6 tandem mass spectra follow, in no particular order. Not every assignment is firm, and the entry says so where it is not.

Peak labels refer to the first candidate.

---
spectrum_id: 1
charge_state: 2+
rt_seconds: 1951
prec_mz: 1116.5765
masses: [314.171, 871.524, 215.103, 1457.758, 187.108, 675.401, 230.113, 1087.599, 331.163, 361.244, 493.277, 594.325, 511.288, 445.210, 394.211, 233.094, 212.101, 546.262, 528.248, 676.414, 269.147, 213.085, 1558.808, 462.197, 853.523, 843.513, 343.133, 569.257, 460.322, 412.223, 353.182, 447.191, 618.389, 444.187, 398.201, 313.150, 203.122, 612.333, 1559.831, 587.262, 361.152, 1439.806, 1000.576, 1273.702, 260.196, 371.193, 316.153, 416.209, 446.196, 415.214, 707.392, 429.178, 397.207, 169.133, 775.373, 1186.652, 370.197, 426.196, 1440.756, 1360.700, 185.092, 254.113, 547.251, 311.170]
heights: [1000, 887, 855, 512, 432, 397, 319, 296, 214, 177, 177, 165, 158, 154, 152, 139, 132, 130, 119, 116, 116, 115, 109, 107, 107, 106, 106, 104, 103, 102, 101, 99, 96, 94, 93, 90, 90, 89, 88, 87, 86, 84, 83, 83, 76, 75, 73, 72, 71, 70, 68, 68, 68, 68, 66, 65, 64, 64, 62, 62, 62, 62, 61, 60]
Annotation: int P(ox)A 185.09 | a2 187.11 | int TQ-H2O 212.10 | b2 215.10 | int TQ 230.11 | int MT 233.09 | y2 260.20 | int PVGG 311.17 | int TQT-H2O 313.15 | b3 314.17 | int VSE 316.15 | int TQT 331.16 | int MTQ 361.15 | y3 361.24 | int P(ox)ASV 371.19 | b4 445.21 | y4 460.32 | int PVGGTV 511.29 | b5-H2O 528.25 | b5 546.26 | y6 618.39 | y7 675.40 | b7 775.37 | y9-H2O 853.52 | y9 871.52 | y10 1000.58 | y11 1087.60 | y12 1186.65 | y13 1273.70 | y15-NH3 1440.76 | y15 1457.76 | y16 1558.81
Putative peptide: DVVMTQTP(ox)ASVSEPVGGTVTIK (confidence 0.99)
Modifications: oxidation on P8
Molecular formula: C95H162N24O35S
Precursor mass error: +1.3 ppm
Cleavages seen: 16 of 21
Order not fixed by the main ion series: D1-V2, P8-A9, P14-V15, G17-T18, I21-K22

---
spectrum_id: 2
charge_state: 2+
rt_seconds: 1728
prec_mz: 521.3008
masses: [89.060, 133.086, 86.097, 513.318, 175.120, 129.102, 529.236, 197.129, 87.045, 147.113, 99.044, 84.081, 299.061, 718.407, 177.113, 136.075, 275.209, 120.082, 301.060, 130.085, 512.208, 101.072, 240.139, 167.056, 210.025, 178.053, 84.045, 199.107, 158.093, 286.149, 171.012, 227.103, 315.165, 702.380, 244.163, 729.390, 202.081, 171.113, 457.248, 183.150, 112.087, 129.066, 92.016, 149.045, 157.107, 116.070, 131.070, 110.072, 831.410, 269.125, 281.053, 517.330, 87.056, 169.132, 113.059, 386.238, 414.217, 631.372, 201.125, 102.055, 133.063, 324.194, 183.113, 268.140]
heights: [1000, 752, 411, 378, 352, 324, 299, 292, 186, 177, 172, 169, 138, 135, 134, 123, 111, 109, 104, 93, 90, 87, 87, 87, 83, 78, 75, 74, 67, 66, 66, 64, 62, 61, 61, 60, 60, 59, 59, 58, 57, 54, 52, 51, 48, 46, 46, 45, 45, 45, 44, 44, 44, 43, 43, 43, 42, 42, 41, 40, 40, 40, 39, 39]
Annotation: a1 84.05 | immonium K-NH3 84.08 | immonium L/I 86.10 | immonium N 87.06 | immonium Q 101.07 | immonium E 102.06 | y1-H2O 129.10 | y1-NH3 130.09 | y1 147.11 | a2 197.13 | y2 275.21 | b3 324.19 | y3-H2O 386.24 | y4 517.33 | y5 631.37 | y6 718.41
Putative peptide: (pyro)-QIVSNLEKK (confidence 0.50) / (pyro)-QLVSNLEKK (confidence 0.50)

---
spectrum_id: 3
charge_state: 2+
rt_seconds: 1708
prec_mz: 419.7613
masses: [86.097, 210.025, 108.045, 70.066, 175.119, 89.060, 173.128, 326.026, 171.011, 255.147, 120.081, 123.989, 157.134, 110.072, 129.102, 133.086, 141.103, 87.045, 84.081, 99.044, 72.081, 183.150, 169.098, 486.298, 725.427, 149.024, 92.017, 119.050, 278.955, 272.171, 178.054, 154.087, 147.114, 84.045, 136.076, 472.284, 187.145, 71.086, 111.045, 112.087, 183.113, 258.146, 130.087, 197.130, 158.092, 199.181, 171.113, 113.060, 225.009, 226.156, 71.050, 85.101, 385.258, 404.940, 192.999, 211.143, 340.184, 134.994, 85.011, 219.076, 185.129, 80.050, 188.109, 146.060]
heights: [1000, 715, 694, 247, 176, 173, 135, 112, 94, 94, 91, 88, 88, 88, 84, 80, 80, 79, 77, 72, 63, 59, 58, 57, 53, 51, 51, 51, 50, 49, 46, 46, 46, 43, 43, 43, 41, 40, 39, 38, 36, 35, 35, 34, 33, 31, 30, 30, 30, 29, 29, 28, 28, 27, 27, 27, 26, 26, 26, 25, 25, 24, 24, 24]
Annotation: immonium P 70.07 | immonium L/I 86.10 | immonium R-NH3 112.09 | a2 141.10 | y1-NH3 158.09 | b2 169.10 | y1 175.12 | y3 385.26 | y4 486.30
Putative peptide: APALTPIR (confidence 0.90)
Modifications: none
Molecular formula: C38H67N11O10
Precursor mass error: +1.0 ppm
Cleavages seen: 4 of 7
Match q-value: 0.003
Organism: Mus musculus
Order not fixed by the main ion series: A1-P2, A3-L4, P6-I7

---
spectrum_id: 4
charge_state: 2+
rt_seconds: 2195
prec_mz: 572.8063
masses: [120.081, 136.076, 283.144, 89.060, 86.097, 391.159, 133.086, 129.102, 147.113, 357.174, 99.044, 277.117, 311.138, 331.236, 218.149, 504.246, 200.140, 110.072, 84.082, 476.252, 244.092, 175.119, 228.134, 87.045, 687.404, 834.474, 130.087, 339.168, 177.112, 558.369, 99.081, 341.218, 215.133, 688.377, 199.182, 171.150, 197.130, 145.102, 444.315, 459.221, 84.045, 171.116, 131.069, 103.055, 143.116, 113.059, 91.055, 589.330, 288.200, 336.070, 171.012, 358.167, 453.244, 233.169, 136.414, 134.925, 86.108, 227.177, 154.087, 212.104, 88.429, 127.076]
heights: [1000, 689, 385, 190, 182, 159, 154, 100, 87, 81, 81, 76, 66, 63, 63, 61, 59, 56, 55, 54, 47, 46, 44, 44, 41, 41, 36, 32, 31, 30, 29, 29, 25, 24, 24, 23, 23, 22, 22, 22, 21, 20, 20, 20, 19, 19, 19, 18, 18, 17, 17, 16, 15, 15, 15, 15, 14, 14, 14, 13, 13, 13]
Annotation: immonium E-H2O 84.05 | immonium K-NH3 84.08 | immonium L/I 86.10 | immonium F 120.08 | y1-H2O 129.10 | y1-NH3 130.09 | immonium Y 136.08 | y1 147.11 | int LL-CO 199.18 | y2-H2O 200.14 | y2 218.15 | int LL 227.18 | int NL 228.13 | int EN 244.09 | int FE 277.12 | a2 283.14 | b2 311.14 | y3 331.24 | int ENL-H2O 339.17 | int NLL 341.22 | int ENL 357.17 | int FEN 391.16 | y4 444.32 | int FENL 504.25 | y5 558.37 | y6 687.40 | y7 834.47
Putative peptide: FYFENLLAK (confidence 0.99)
Modifications: none
Molecular formula: C57H81N11O14
Precursor mass error: +1.4 ppm
Cleavages seen: 7 of 8
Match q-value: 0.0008
Organism: Mus musculus
Order not fixed by the main ion series: F1-Y2

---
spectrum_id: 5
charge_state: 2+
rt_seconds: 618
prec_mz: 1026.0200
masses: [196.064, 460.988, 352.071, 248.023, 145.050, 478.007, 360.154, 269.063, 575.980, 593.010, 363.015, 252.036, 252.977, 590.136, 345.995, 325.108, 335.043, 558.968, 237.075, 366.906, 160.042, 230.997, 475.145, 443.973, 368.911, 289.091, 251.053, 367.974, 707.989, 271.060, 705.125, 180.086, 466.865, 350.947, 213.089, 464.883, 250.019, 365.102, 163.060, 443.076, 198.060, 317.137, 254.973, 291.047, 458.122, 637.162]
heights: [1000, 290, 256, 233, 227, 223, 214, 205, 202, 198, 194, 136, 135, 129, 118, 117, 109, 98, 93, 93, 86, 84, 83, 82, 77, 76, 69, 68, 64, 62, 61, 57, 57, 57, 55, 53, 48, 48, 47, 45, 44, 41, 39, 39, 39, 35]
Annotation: -
Putative peptide: unknown

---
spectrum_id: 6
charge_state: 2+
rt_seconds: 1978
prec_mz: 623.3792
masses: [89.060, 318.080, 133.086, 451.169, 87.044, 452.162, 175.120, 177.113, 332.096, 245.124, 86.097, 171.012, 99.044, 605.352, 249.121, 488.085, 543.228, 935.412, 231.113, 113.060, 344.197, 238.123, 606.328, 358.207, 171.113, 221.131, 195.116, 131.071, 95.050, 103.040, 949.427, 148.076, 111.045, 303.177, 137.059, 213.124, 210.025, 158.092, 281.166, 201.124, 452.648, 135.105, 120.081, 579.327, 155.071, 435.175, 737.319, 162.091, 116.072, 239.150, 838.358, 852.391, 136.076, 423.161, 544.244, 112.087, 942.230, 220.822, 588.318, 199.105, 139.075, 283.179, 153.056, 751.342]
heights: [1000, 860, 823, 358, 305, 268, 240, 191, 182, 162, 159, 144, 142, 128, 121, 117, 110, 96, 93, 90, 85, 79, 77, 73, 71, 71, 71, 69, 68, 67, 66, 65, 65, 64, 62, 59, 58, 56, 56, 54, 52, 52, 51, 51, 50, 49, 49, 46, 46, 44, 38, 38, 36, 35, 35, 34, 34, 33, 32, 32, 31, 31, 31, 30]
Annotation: -
Putative peptide: no reliable match

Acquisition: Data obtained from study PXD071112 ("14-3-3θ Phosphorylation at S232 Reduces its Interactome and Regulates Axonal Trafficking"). Species sampled: Mus musculus. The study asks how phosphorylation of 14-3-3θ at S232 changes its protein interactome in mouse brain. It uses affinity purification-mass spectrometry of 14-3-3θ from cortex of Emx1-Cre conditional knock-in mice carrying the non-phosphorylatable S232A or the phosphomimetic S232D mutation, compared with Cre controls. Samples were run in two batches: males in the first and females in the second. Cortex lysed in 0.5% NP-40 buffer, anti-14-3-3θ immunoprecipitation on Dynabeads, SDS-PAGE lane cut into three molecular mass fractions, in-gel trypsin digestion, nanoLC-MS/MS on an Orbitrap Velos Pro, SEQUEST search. The protease used was trypsin. Tandem mass spectra were obtained on LTQ Orbitrap Velos by means of HCD fragmentation.